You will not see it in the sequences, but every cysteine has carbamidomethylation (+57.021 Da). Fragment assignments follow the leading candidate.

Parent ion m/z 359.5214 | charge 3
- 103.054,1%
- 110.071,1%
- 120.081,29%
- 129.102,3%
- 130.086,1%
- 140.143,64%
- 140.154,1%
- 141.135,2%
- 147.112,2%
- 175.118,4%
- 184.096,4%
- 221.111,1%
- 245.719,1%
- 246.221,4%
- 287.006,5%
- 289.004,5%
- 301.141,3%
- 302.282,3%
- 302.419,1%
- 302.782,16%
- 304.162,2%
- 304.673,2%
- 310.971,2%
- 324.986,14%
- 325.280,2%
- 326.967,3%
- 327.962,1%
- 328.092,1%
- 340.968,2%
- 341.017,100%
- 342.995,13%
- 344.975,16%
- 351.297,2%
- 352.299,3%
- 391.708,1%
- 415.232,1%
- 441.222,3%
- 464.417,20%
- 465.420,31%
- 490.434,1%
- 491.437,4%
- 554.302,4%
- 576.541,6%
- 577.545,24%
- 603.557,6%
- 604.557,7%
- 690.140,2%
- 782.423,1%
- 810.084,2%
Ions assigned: 110.07: imm H; 120.08: imm F; 175.12: y1; 221.11: y3++; 304.16: y2; 391.71: y5++; 441.22: y3; 554.30: y4; 782.42: y5
Match: FFK(succ)LHER
Match probability: 90%
Other possibilities: n/a
Molecular formula: C51H73N13O13 | Explained intensity: 11% | Backbone bonds with an ion: 5 of 6 | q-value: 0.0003 | Organism: Mus musculus

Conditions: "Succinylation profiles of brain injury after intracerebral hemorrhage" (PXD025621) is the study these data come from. The biological material was derived from Mus musculus. Recorded for this sample: strain: C57BL/6; material: brain tissue; treatment: sham (saline injection); time: 3 days after surgery; extract: succinyllysine-enriched peptides. Peptides were generated by digestion with trypsin. MS instrument: Q Exactive HF | fragmentation: HCD.